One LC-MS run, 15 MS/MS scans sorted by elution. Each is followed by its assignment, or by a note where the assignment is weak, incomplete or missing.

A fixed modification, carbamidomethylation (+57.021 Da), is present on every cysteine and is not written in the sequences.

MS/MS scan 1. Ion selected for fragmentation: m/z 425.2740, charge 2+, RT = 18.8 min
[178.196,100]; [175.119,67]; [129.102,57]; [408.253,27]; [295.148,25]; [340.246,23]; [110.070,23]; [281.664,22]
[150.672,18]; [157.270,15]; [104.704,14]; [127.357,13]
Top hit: KPPRPVR, low, 60%
Fragment matches: y1 (175.12)

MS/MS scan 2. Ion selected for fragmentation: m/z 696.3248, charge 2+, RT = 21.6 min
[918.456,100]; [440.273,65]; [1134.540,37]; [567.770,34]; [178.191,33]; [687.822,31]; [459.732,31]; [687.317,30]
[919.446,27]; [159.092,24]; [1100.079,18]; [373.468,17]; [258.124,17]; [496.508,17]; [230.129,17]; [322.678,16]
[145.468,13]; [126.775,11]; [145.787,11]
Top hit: WASEPEHDHRK, high, 90%
Fragment matches: imm. W (159.09) | a2 (230.13) | b2 (258.12) | y3 (440.27) | y7++ (459.73) | y9++ (567.77) | precursor-H2O++ (687.32) | precursor-H2O++ isotope (687.82) | y7 (918.46) | y9 (1134.54)

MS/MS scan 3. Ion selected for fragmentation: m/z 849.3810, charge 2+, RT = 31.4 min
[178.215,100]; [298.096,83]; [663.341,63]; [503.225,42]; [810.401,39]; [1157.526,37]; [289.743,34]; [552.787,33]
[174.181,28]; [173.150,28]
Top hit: HCDKAEFFSSENVK, high, 90%
Fragment matches: b2 (298.10) | y6 (663.34) | y7 (810.40) | y10 (1157.53)

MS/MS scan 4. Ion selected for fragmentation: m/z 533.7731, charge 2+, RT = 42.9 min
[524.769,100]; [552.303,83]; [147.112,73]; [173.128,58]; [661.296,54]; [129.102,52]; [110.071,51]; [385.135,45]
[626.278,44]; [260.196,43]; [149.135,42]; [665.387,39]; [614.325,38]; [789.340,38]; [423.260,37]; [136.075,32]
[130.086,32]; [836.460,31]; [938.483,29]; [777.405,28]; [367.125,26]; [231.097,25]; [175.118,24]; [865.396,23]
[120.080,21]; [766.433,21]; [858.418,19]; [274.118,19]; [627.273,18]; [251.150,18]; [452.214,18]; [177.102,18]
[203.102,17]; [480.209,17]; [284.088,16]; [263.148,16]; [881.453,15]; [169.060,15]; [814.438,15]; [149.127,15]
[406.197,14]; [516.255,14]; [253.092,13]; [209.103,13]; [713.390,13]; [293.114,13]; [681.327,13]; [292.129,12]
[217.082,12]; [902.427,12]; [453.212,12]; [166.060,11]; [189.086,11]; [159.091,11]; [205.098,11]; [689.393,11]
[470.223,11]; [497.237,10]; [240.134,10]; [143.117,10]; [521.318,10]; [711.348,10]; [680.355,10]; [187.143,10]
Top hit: QGDTIEYLK, very high, 99%
Fragment matches: y1-H2O (129.10) | y1-NH3 (130.09) | imm. Y (136.08) | y1 (147.11) | b2-NH3 (169.06) | internal-DT-CO (189.09) | internal-DT (217.08) | y2 (260.20) | b3-NH3 (284.09) | internal-EY (293.11) | b4-NH3 (385.14) | internal-IEY (406.20) | y3 (423.26) | b5-H2O (497.24) | precursor-H2O++ (524.77) | y4 (552.30) | b6-H2O (626.28) | y5 (665.39) | y6 (766.43) | b7-H2O (789.34) | y7 (881.45) | b8-H2O (902.43) | y8 (938.48)

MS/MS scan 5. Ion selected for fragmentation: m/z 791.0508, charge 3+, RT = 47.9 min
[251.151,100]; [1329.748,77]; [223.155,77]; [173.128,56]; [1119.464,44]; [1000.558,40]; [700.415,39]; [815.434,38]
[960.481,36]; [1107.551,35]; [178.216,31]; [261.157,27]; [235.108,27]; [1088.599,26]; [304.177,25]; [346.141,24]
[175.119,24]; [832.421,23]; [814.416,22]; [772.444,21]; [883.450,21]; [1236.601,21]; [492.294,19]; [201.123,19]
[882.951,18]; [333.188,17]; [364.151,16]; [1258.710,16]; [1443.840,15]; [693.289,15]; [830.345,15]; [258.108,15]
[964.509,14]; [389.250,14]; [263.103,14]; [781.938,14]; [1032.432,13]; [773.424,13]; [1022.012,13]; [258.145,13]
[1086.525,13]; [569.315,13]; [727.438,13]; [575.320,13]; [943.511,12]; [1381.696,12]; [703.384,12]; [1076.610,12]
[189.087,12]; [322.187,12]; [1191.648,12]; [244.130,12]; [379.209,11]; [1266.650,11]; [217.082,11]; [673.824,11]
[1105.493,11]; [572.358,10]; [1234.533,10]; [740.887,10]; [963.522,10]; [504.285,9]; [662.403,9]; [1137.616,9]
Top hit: SLENYHFVDEHGKDQGINIR, very high, 99%
Fragment matches: a2 (173.13) | y1 (175.12) | b2 (201.12) | b6-NH3++ (364.15) | y10++ (569.32) | y5 (572.36) | y6 (700.42) | y13++ (740.89) | y14++ (814.42) | y7 (815.43) | y15++ (882.95) | y15++ isotope (883.45) | y9 (1000.56) | b9 (1105.49) | y10 (1137.62) | b10 (1234.53) | y11 (1266.65) | y12 (1381.70)
Likely interfering peptide: HLAGLGLTEAIDKNK (2+), giving b2 (251.15) | y2 (261.16) | b3 (322.19) | b4 (379.21) | y3 (389.25) | b5 (492.29) | b7 (662.40) | b11 (1076.61) | y10 (1088.60) | b12 (1191.65) | y12 (1258.71) | y13 (1329.75)

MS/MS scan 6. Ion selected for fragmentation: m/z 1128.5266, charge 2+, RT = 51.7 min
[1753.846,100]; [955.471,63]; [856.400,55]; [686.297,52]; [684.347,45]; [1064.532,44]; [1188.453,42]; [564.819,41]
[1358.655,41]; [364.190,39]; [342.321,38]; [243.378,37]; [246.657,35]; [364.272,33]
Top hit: AADSSAPEDSEKLVGDTVSYSK, low, 60%
Fragment matches: y6 (684.35) | internal-PEDSEK (686.30) | y8 (856.40) | y9 (955.47) | y16 (1753.85)

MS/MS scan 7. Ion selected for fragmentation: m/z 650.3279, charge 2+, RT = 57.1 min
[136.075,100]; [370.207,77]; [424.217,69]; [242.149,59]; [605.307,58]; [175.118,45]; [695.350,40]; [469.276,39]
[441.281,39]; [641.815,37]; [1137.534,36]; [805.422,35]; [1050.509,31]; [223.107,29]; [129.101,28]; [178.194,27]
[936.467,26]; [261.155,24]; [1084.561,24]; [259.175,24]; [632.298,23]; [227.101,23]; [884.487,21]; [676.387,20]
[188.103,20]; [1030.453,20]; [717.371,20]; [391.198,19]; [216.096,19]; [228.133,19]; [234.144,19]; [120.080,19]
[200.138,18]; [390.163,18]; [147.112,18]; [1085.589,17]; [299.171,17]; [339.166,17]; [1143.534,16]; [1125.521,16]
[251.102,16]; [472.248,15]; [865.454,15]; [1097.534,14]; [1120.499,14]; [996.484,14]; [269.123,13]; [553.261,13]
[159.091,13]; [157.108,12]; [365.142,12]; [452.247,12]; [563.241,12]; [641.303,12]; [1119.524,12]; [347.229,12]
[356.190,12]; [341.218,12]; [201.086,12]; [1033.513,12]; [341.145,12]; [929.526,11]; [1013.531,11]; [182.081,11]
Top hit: RIFYDGIMER, very high, 99%
Fragment matches: imm. F (120.08) | imm. Y (136.08) | y1-H2O (157.11) | y1 (175.12) | b5-H2O++ (339.17) | b7-H2O++ (424.22) | y5 (605.31) | precursor-NH3++ (641.82) | b5 (695.35) | b7 (865.45) | b8 (996.48) | y8 (1030.45) | a9 (1097.53) | b9 (1125.52) | y9 (1143.53)
Likely interfering peptide: YSNMEESLLSK (2+), giving y1 (147.11) | y2 (234.14) | b2 (251.10) | y3 (347.23) | b3 (365.14) | y7 (805.42) | y8 (936.47) | y9 (1050.51) | y10 (1137.53)

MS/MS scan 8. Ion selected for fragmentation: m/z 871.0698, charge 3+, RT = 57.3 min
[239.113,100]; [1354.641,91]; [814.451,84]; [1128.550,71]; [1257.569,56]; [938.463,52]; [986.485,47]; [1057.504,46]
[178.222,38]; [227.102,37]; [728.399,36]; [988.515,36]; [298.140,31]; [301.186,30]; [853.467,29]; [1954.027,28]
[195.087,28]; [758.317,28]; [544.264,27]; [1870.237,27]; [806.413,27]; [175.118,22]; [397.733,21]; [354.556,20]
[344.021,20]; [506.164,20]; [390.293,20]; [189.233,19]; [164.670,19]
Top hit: THTDSSEKELEPEAAEEALENGPK, high, 90%
Fragment matches: internal-EP (227.10) | b2 (239.11) | internal-PEA (298.14) | y3 (301.19) | y5 (544.26) | y7 (728.40) | y9 (986.49) | y10 (1057.50) | y11 (1128.55) | b11 (1257.57) | y13 (1354.64)

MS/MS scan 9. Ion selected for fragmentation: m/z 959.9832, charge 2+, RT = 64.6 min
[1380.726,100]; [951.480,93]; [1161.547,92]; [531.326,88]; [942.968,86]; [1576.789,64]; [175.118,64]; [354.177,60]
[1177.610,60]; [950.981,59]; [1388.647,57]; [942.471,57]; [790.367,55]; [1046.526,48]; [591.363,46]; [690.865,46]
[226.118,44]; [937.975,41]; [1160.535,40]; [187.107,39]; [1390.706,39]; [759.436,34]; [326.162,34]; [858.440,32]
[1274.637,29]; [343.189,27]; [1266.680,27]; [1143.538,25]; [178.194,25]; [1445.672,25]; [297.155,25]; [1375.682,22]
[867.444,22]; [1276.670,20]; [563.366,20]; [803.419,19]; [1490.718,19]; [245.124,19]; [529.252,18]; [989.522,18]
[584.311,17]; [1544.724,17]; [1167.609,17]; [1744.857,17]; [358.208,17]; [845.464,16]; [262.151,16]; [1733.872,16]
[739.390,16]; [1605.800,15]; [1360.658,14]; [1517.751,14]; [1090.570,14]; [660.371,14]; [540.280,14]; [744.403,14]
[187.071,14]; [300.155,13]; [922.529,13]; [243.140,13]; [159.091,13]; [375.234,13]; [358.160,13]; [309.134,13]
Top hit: WRGENVSTTEVEGVLSR, very high, 99%
Fragment matches: imm. W (159.09) | y1 (175.12) | internal-GE (187.07) | internal-VS (187.11) | y2-NH3 (245.12) | y2 (262.15) | b2-NH3 (326.16) | b2 (343.19) | internal-EVE (358.16) | y3-NH3 (358.21) | y3 (375.23) | b4 (529.25) | y5 (531.33) | y6 (660.37) | y7 (759.44) | y16-NH3++ (858.44) | precursor-H2O++ (950.98) | precursor-NH3++ (951.48) | y9 (989.52) | y10 (1090.57) | b10 (1160.54) | y11 (1177.61) | y12 (1276.67) | a12 (1360.66) | b12 (1388.65) | y13 (1390.71) | b13 (1445.67) | b14 (1544.72) | y15 (1576.79) | b16 (1744.86)

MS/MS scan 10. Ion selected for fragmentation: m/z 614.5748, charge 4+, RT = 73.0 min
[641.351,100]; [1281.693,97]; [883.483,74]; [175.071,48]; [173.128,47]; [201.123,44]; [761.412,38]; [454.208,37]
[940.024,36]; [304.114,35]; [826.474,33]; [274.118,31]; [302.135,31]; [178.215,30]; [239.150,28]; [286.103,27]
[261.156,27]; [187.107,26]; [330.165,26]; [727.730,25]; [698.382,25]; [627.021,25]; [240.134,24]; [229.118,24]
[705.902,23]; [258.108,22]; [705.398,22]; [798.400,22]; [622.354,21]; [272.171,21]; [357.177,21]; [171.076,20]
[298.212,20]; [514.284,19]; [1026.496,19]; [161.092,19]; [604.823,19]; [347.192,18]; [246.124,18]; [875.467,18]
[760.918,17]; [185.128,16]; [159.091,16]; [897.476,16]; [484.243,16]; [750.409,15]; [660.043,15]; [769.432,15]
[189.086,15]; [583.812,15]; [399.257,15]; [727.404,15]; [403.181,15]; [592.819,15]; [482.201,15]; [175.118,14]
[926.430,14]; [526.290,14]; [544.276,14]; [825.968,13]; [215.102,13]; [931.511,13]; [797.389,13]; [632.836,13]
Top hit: SSTSDVLDIQKPPLSHQTFLNK, very high, 99%
Fragment matches: b2 (175.07) | b3-H2O (258.11) | y2 (261.16) | internal-TSD-H2O (286.10) | internal-SDV (302.14) | internal-TSD (304.11) | internal-DIQ (357.18) | internal-TSDV (403.18) | y10-H2O++ (583.81) | y10++ (592.82) | y5 (622.35) | y16+++ (627.02) | y11-NH3++ (632.84) | y11++ (641.35) | y17+++ (660.04) | y18+++ (698.38) | y12++ (705.40) | y12++ isotope (705.90) | y19+++ (727.40) | y6 (750.41) | y13-NH3++ (760.92) | y13++ (769.43) | y14++ (825.97) | y15++ (883.48) | y16-NH3++ (931.51) | y16++ (940.02) | y11 (1281.69)

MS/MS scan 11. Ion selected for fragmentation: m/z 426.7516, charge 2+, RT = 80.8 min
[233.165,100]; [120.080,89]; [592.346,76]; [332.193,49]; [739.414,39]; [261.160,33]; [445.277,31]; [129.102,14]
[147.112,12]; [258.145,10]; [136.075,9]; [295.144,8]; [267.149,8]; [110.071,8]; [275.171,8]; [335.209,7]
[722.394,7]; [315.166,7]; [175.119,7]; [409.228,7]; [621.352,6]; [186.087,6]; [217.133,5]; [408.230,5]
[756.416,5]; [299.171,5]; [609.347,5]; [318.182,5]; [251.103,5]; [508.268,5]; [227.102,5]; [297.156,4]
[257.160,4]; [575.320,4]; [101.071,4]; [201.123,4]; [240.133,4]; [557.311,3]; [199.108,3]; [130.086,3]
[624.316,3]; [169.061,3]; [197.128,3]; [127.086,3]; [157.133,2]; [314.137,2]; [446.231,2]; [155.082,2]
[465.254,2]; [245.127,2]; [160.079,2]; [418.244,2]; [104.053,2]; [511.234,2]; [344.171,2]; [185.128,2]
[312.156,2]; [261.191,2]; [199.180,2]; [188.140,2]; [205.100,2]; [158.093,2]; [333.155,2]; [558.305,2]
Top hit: LFFLGQK, very high, 99%
Fragment matches: imm. Q (101.07) | imm. F (120.08) | y1-H2O (129.10) | y1-NH3 (130.09) | y1 (147.11) | internal-GQ-CO (158.09) | internal-GQ (186.09) | a2 (233.17) | y2-H2O (257.16) | y2-NH3 (258.15) | b2 (261.16) | internal-FF-CO (267.15) | y2 (275.17) | internal-FF (295.14) | internal-LGQ (299.17) | y3-NH3 (315.17) | internal-FLG (318.18) | y3 (332.19) | b3 (408.23) | precursor-NH3++ (418.24) | y4 (445.28) | internal-FFLG (465.25) | y5-NH3 (575.32) | y5 (592.35) | y6-NH3 (722.39) | y6 (739.41)

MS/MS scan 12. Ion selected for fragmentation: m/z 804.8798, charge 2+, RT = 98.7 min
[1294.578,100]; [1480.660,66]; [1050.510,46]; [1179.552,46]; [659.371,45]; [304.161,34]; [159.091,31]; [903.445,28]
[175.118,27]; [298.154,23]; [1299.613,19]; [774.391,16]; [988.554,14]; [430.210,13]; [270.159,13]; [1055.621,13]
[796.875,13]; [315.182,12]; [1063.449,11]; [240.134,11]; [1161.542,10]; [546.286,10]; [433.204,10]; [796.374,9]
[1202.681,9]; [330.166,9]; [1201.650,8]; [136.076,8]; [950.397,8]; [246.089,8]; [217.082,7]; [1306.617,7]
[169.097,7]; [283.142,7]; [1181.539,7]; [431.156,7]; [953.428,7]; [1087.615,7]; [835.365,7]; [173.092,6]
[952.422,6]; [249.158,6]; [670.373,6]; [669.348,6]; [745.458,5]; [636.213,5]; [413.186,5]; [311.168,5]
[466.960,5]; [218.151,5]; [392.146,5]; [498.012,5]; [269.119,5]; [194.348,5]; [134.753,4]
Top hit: KWDEFEDILEER, very high, 99%
Fragment matches: imm. W (159.09) | y1 (175.12) | b2-NH3 (298.15) | y2 (304.16) | b2 (315.18) | internal-DEF (392.15) | b3-NH3 (413.19) | b3 (430.21) | internal-WDE (431.16) | y3 (433.20) | y4 (546.29) | y5 (659.37) | y6 (774.39) | precursor-NH3++ (796.37) | precursor-NH3++ isotope (796.88) | b6 (835.37) | y7 (903.45) | b7 (950.40) | y8 (1050.51) | y9-H2O (1161.54) | y9 (1179.55) | y10 (1294.58) | y11 (1480.66)

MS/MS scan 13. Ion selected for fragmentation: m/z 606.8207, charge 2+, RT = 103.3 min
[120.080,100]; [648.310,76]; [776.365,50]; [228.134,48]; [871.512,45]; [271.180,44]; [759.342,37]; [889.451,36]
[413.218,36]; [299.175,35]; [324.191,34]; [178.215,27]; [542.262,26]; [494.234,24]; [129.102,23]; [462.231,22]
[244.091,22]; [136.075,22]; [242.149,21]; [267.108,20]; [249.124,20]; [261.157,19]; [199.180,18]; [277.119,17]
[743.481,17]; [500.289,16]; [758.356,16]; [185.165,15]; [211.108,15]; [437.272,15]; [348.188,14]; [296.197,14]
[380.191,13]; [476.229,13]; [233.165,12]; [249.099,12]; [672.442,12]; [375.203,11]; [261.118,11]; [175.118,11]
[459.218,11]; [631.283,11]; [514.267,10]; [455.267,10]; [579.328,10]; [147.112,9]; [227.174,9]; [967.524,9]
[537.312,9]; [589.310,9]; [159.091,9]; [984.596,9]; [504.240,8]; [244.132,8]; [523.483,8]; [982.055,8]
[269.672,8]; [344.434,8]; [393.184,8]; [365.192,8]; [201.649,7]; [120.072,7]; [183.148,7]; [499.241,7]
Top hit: (pyro)-QVILQWNSNK, very high, 99%
Fragment matches: y1-H2O (129.10) | y1 (147.11) | imm. W (159.09) | b2 (211.11) | y2-NH3 (244.13) | y2 (261.16) | a3 (296.20) | b3 (324.19) | y3 (348.19) | b4 (437.27) | y4 (462.23) | y5-NH3 (631.28) | y5 (648.31) | y6-H2O (758.36) | y6-NH3 (759.34) | y6 (776.37) | y7 (889.45)

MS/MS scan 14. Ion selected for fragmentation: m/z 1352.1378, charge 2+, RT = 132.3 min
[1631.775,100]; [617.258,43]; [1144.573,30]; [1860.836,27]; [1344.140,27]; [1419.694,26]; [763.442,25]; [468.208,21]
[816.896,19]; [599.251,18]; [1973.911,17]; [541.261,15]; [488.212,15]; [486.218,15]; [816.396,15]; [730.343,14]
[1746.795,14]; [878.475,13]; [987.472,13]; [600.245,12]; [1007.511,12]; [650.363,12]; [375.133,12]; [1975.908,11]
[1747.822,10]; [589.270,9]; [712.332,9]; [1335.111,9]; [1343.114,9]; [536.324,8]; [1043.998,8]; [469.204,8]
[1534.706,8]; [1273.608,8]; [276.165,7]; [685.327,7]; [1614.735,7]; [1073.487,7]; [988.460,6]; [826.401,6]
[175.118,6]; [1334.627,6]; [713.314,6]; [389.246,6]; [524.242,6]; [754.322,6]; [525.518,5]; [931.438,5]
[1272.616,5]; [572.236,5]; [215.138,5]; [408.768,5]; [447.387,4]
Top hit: EIENMILNDPDFQHEDLNFLTR, very high, 99%
Fragment matches: y1 (175.12) | a2 (215.14) | y2 (276.17) | internal-ENM (375.13) | y3 (389.25) | b4-H2O (468.21) | b4 (486.22) | internal-IENM (488.21) | y4 (536.32) | b5-H2O (599.25) | b5 (617.26) | y5 (650.36) | b6-H2O (712.33) | b6-NH3 (713.31) | b6 (730.34) | y6 (763.44) | y13++ (816.40) | y13++ isotope (816.90) | b7-NH3 (826.40) | y7 (878.48) | y16++ (987.47) | y8 (1007.51) | y17++ (1044.00) | y9 (1144.57) | y10 (1272.62) | precursor-H2O++ (1343.11) | y11 (1419.69) | y12 (1534.71) | y13-NH3 (1614.74) | y13 (1631.78) | y14 (1746.80) | y15 (1860.84) | y16 (1973.91)

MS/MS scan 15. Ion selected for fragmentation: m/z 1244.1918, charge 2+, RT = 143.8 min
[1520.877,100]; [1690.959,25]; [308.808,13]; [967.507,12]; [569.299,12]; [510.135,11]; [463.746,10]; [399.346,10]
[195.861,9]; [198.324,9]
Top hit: EVPTGALEGLPALLELQLSGNPLR, low, 60%
Fragment matches: b10 (967.51) | y14 (1520.88) | y16 (1690.96)

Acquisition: The analysed material came from Homo sapiens. Conditions of this sample: material: retinal pigment epithelium, organelle-enriched fraction; clinical group: no AMD (Minnesota Grading System stage 1). Proteins were subjected to digestion with trypsin. The instrument used was Orbitrap Fusion Lumos.